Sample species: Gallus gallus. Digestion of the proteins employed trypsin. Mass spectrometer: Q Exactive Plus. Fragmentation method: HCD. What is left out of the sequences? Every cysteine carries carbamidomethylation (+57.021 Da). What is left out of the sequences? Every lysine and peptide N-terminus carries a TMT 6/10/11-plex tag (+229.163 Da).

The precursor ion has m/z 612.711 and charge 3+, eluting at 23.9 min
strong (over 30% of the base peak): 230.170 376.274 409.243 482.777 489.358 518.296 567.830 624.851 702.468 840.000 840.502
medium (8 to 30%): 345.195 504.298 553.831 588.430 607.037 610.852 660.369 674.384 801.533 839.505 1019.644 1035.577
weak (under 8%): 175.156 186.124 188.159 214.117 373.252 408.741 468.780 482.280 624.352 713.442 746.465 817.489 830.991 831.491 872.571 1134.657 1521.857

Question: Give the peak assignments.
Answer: 376.274 [y1], 489.358 [y2], 588.430 [y3], 801.533 [y5], 872.571 [y6], 1019.644 [y7], 746.465 [y9++], 345.195 [b1], 409.243 [b3++], 482.777 [b4++], 1035.577 [b5], 518.296 [b5++], 1134.657 [b6], 567.830 [b6++], 624.851 [b7++], 674.384 [b8++], 607.037 [precursor-NH3+++], 186.124 [int. VN-CO], 214.117 [int. VN], 230.170 [whole tag]

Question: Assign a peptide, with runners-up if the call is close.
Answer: DKDFAVNVIK
Match probability: 99%
Other candidates: n/a

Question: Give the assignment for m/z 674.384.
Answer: What appears at m/z 674.384 is b8++, namely the first 8 residues (DKDFAVNV), charge 2+.

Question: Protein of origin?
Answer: inorganic diphosphatase (PPA1, A0A8V0ZLD1), residues 214 to 223.

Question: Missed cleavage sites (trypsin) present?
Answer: Missed sites: 1, after K2.

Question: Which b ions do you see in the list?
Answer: b1, b3, b4, b5, b6, b7 and b8.